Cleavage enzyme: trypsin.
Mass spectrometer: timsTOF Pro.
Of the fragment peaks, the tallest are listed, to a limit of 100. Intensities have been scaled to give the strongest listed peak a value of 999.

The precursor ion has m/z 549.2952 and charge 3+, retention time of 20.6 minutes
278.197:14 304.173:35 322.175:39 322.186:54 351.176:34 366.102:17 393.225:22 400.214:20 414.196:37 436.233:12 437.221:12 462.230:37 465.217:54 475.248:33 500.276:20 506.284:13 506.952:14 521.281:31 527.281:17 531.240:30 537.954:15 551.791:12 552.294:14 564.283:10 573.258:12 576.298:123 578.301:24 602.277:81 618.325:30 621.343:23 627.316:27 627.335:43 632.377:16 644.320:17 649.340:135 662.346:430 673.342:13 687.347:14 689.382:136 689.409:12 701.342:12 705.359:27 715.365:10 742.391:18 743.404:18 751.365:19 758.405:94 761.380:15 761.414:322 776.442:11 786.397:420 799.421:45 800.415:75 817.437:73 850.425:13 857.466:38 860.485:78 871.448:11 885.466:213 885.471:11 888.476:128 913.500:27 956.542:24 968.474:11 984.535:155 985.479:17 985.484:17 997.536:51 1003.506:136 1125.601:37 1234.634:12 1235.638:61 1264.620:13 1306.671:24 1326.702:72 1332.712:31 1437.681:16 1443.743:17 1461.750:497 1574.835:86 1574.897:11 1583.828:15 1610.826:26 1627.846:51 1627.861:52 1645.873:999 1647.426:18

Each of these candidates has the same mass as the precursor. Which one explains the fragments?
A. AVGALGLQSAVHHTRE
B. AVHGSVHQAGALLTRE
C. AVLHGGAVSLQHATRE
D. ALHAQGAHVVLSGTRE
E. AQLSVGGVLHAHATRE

D (ALHAQGAHVVLSGTRE). Matched b and y fragment ions: 3 for A, 2 for B, 2 for C, 18 for D and 3 for E.

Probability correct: 0.99
Peak assignments: [(304.173, "b3-H2O"), (322.186, "b3"), (393.225, "b4"), (462.230, "y4"), (521.281, "b5"), (578.301, "b6"), (618.325, "y12-H2O²⁺"), (621.343, "b13²⁺"), (627.335, "y12²⁺"), (649.340, "b7"), (662.346, "y6"), (743.404, "y7-H2O"), (758.405, "a8"), (761.414, "y7"), (786.397, "b8"), (857.466, "a9"), (860.485, "y8"), (885.471, "b9"), (956.542, "a10"), (984.535, "b10"), (997.536, "y9"), (1125.601, "y11"), (1235.638, "y12-H2O"), (1306.671, "y13-H2O"), (1443.743, "y14-H2O"), (1461.750, "y14"), (1574.835, "y15"), (1645.873, "precursor")]